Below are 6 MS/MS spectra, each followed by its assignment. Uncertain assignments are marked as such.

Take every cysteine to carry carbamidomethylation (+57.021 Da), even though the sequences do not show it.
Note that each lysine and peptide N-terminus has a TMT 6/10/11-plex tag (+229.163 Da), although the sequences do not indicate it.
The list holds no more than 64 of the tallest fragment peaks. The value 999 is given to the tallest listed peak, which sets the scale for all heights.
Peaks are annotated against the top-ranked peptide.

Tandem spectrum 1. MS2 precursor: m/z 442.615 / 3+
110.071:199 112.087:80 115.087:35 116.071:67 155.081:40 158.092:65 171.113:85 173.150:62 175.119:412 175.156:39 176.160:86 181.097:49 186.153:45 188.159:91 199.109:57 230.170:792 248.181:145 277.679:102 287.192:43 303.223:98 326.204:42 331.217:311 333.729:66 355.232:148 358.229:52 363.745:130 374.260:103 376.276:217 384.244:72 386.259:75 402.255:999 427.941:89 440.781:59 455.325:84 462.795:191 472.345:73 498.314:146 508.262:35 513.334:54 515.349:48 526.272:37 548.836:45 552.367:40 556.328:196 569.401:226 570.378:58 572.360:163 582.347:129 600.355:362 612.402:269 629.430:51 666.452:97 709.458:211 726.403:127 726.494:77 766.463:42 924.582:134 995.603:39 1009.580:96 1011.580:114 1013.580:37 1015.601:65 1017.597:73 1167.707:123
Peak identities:
| m/z | ion |
|---|---|
| 175.119 | y1 |
| 629.430 | y3 |
| 363.745 | y4++ |
| 924.582 | y6 |
| 462.795 | y6++ |
| 498.314 | y7++ |
| 331.217 | b1 |
| 402.255 | b2 |
| 600.355 | b4 |
| 158.092 | y1-NH3 |
| 515.349 | y2-NH3 |
| 612.402 | y3-NH3 |
| 709.458 | y4-NH3 |
| 355.232 | y4-NH3++ |
| 384.244 | b2-H2O |
| 582.347 | b4-H2O |
| 303.223 | a1 |
| 374.260 | a2 |
| 572.360 | a4 |
| 171.113 | int PT-CO |
| 181.097 | int PT-H2O |
| 199.109 | int PT |
| 552.367 | int PPK |
| 112.087 | imm R-NH3 |
| 230.170 | cleaved tag |
Best match: TAPTPPKR (more likely than not)

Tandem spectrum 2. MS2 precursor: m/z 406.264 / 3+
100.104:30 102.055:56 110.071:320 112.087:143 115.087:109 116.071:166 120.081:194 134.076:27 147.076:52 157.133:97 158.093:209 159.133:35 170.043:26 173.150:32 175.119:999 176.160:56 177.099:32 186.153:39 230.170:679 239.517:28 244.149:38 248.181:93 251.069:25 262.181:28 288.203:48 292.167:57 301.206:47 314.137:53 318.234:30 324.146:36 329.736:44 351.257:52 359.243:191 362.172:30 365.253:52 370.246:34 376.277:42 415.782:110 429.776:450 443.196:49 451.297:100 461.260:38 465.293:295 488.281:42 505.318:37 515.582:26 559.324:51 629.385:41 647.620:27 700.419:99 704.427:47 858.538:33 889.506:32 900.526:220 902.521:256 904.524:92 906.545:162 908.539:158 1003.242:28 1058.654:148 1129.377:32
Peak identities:
| m/z | ion |
|---|---|
| 175.119 | y1 |
| 288.203 | y2 |
| 359.243 | y3 |
| 488.281 | y4 |
| 559.324 | y5 |
| 301.206 | b1 |
| 329.736 | b2++ |
| 365.253 | b3++ |
| 858.538 | b4 |
| 429.776 | b4++ |
| 465.293 | b5++ |
| 158.093 | y1-NH3 |
| 629.385 | int KAEA |
| 102.055 | imm E |
| 112.087 | imm R-NH3 |
| 230.170 | cleaved tag |
Best match: AKAEAIR (highly likely)
Monoisotopic mass: 1215.7705 Da
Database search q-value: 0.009
Organism: Homo sapiens

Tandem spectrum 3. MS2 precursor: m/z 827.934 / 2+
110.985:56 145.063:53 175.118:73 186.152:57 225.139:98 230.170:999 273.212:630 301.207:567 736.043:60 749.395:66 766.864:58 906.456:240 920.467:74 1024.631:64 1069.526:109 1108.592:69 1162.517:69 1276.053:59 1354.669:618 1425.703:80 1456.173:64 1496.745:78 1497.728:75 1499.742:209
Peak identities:
| m/z | ion |
|---|---|
| 175.118 | y1 |
| 906.456 | y10 |
| 1069.526 | y11 |
| 1354.669 | y14 |
| 301.207 | b1 |
| 749.395 | b5 |
| 920.467 | b8 |
| 273.212 | a1 |
| 230.170 | cleaved tag |
Best match: APSTYGGGLSVSSSR (highly likely)
Monoisotopic mass: 1653.8525 Da
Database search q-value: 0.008
Organism: Homo sapiens

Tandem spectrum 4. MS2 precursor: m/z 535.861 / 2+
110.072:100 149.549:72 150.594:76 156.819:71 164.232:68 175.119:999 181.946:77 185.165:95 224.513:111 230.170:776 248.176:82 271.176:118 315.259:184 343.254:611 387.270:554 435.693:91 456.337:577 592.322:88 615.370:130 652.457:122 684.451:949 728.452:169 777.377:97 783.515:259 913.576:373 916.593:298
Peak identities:
| m/z | ion |
|---|---|
| 175.119 | y1 |
| 387.270 | y3 |
| 343.254 | b1 |
| 456.337 | b2 |
| 684.451 | b4 |
| 783.515 | b5 |
| 271.176 | y2-NH3 |
| 315.259 | a1 |
| 230.170 | cleaved tag |
Best match: LIIDVIR (more likely than not)

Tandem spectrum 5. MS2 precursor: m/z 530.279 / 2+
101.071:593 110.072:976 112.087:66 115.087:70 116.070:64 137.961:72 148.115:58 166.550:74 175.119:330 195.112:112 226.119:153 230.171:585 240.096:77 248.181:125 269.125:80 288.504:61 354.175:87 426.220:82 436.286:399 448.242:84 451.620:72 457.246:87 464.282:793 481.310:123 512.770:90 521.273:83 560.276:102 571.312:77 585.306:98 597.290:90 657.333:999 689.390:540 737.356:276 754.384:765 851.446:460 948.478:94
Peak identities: no assignments
Best match: not identified

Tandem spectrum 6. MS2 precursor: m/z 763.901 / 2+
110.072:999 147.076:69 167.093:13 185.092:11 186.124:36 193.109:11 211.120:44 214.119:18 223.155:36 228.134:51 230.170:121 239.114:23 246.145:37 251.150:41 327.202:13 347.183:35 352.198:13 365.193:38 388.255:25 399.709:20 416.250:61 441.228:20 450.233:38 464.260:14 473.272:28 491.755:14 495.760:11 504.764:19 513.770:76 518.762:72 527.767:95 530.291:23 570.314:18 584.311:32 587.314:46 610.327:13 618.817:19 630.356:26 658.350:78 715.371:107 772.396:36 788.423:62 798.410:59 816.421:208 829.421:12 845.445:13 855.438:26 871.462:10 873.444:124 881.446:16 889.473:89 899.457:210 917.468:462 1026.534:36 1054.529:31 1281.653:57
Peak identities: no assignments
Best match: unassigned

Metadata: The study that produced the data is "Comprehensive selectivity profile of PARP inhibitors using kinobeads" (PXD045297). Sample: Homo sapiens. Kinobeads competition pull-down with PARP inhibitors (olaparib, talazoparib, niraparib) in a lysate mix of human cell lines and placenta, in a 9-point dose-response with TMT quantification. The aim is to find kinase off-targets of each inhibitor. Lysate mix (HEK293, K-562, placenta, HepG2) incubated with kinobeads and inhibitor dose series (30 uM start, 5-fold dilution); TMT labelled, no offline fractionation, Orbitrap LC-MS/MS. Proteins were subjected to digestion with trypsin.